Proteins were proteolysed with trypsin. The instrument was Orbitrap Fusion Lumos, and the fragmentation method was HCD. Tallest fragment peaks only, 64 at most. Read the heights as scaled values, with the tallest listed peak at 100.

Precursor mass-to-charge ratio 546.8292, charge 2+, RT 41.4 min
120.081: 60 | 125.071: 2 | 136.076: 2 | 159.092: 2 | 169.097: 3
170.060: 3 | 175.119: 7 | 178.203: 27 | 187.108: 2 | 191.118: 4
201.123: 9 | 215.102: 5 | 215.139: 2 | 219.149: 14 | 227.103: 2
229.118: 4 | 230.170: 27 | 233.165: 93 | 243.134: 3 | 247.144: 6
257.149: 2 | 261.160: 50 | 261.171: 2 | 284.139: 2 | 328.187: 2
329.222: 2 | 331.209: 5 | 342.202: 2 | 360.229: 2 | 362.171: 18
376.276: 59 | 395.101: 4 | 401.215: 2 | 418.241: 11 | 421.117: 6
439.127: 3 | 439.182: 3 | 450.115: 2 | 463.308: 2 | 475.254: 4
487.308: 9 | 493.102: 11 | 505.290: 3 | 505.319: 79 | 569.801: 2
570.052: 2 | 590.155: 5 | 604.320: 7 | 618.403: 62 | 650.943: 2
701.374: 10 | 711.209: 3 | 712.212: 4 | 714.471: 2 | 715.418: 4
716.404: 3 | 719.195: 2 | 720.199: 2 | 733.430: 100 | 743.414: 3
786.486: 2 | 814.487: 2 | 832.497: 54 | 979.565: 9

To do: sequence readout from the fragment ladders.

The uncharged mass of the precursor at m/z 546.8292 (2+) is 1091.644 Da.

y series, C-terminal residue first, counted from water plus a proton (19.018):
y1 376.276: +357.258 = K(+229.16)
y2 505.319: +129.043 = E
y3 618.403: +113.084 = L/I
y4 733.430: +115.027 = D
y5 832.497: +99.067 = V
y6 979.565: +147.068 = F
From the final y ion to the full peptide (MH+): 113.09 = L/I

For the b series, read from the N-terminus and start from a proton (1.007):
b2 261.160: +260.153 = a gap that fits F + L/I (order open)
b3 360.229: +99.069 = V
b4 475.254: +115.025 = D
Last b ion to MH+ minus water: 599.39 = a gap, not read here

Match: IFVDIEK[TMT6plex], calculated mass 1091.643 Da. Note that the steps do not separate L from I.

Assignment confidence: 0.99
Explained peaks: y1 +K[TMT6plex] = 376.276, y2 +E = 505.319, y3 +I = 618.403, y4 +D = 733.430, y5 +V = 832.497, y6 +F = 979.565, b2 +IF = 261.160, b3 +V = 360.229, b4 +D = 475.254, y2-H2O = 487.308, y4-H2O = 715.418, y4-NH3 = 716.404, y5-H2O = 814.487, a2 = 233.165, internal VD-CO = 187.108, internal DI-CO = 201.123, internal VD = 215.102, internal IE-CO = 215.139, internal FV-CO = 219.149, internal DI = 229.118, internal IE = 243.134, internal FV = 247.144, internal VDI = 328.187, internal FVD = 362.171, Imm-F = 120.081, tag ion = 230.170